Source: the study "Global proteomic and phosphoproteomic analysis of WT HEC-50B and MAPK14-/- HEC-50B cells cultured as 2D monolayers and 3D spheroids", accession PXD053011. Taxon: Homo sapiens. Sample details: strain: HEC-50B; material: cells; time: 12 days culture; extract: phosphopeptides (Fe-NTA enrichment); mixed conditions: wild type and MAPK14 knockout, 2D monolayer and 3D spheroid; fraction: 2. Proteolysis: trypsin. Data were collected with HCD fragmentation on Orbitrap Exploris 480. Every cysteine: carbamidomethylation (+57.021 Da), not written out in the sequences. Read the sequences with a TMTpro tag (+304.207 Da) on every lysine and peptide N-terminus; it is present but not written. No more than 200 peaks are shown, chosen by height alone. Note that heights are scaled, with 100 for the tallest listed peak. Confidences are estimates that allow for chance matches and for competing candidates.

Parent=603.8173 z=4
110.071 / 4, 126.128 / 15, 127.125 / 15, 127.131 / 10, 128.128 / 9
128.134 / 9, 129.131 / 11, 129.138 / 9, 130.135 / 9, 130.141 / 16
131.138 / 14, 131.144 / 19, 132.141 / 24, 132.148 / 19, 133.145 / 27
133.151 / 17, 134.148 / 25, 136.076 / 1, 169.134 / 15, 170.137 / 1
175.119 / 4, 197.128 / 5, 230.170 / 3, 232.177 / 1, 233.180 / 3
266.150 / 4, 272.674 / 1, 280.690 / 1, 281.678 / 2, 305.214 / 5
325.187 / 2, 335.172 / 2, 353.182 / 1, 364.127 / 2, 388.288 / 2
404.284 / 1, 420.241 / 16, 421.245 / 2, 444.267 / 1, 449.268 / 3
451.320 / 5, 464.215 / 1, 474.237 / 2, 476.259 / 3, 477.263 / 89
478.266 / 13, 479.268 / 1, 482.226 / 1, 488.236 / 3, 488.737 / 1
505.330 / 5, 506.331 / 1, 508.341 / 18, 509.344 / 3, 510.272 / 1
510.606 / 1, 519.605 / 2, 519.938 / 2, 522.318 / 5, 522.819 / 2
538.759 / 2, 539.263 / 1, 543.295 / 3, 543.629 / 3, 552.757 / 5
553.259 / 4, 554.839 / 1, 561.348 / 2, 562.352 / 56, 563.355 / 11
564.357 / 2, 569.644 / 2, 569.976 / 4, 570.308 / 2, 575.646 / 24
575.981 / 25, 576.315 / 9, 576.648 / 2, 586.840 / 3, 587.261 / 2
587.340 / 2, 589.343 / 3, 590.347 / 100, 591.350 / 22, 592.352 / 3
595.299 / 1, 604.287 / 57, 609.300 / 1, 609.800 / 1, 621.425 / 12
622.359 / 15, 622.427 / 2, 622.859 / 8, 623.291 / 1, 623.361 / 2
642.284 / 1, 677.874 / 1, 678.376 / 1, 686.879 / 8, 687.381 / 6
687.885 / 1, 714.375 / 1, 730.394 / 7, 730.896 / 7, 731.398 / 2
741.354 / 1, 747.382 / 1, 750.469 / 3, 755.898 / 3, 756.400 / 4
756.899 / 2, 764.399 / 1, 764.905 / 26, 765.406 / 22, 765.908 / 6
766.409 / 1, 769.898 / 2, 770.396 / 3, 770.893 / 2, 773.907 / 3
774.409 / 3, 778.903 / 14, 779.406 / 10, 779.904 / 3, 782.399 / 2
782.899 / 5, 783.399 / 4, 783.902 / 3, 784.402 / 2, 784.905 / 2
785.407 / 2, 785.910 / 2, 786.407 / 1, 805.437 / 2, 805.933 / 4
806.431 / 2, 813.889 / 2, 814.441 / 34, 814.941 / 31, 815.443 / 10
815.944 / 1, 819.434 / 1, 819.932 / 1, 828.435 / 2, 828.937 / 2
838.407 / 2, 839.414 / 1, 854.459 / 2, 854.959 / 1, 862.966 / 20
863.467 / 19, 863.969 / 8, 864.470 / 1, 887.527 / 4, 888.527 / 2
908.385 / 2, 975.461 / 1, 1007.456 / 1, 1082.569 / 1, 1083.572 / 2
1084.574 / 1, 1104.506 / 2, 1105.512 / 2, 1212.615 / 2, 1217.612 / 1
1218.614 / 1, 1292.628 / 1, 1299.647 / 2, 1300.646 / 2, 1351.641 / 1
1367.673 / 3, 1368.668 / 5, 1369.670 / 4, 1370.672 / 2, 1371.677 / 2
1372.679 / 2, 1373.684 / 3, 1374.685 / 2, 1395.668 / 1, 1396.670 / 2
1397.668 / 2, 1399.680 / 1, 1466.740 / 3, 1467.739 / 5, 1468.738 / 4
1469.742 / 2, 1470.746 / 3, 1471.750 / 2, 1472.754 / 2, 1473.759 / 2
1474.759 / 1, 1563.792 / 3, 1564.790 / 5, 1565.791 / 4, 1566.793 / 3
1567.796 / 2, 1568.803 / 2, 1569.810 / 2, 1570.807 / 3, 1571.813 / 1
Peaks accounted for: 110.071 imm H, 126.128 reporter, 127.125 reporter, 127.131 reporter, 128.128 reporter, 128.134 reporter, 129.131 reporter, 129.138 reporter, 130.135 reporter, 130.141 reporter, 131.138 reporter, 131.144 reporter, 132.141 reporter, 132.148 reporter, 133.145 reporter, 133.151 reporter, 134.148 reporter, 169.134 int PV-CO, 170.137 int PV-CO iso1, 197.128 int PV, 305.214 cleaved tag, 364.127 int PVS[+79.9663], 420.241 b(1), 421.245 b(1) iso1, 444.267 y(5)^2, 449.268 a(2), 451.320 y(1), 477.263 b(2), 478.266 b(2) iso1, 479.268 b(2) iso2, 508.341 y(2), 509.344 y(2) iso1, 522.318 y(6)^2, 522.819 y(6)^2 iso1, 562.352 a(3), 563.355 a(3) iso1, 564.357 a(3) iso2, 586.840 y(7)^2, 587.340 y(7)^2 iso1, 590.347 b(3), 591.350 b(3) iso1, 592.352 b(3) iso2, 621.425 y(3), 622.359 y(8)^2, 622.427 y(3) iso1, 622.859 y(8)^2 iso1, 623.361 y(8)^2 iso2, 677.874 y(9)-H2O^2, 678.376 y(9)-H2O^2 iso1, 686.879 y(9)^2, 687.381 y(9)^2 iso1, 687.885 y(9)^2 iso2, 714.375 b(11)-H3PO4^2, 730.394 y(10)^2, 730.896 y(10)^2 iso1, 731.398 y(10)^2 iso2, 750.469 y(4), 764.905 y(11)-H3PO4^2, 765.406 y(11)-H3PO4^2 iso1, 765.908 y(11)-H3PO4^2 iso2, 766.409 y(11)-H3PO4^2 iso3, 782.899 b(12)-H3PO4^2, 783.399 b(12)-H3PO4^2 iso1, 783.902 b(12)-H3PO4^2 iso2, 784.402 b(12)-H3PO4^2 iso3, 813.889 y(11)^2, 814.441 y(12)-H3PO4^2, 814.941 y(12)-H3PO4^2 iso1, 815.443 y(12)-H3PO4^2 iso2, 815.944 y(12)-H3PO4^2 iso3, 862.966 y(13)-H3PO4^2, 863.467 y(13)-H3PO4^2 iso1, 863.969 y(13)-H3PO4^2 iso2, 864.470 y(13)-H3PO4^2 iso3, 887.527 y(5), 888.527 y(5) iso1, 1564.790 b(12)-H3PO4, 1565.791 b(12)-H3PO4 iso1, 1566.793 b(12)-H3PO4 iso2, 1567.796 b(12)-H3PO4 iso3
Peptide call: DGIPVS[+79.9663]SEAERHELGK, good, 95%; alternatively DGIPVSS[+79.9663]EAERHELGK, speculative, 5%
The site of the modification is ambiguous.
Chemical formula: C88[13C]14H169N24[15N]4O36P
Theoretical neutral mass: 2411.2343 Da
Share of listed intensity explained: 71%
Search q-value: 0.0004
Organism: Homo sapiens
Precursor neutral mass: 2411.240 Da
Residues the ladder does not order: P4-V5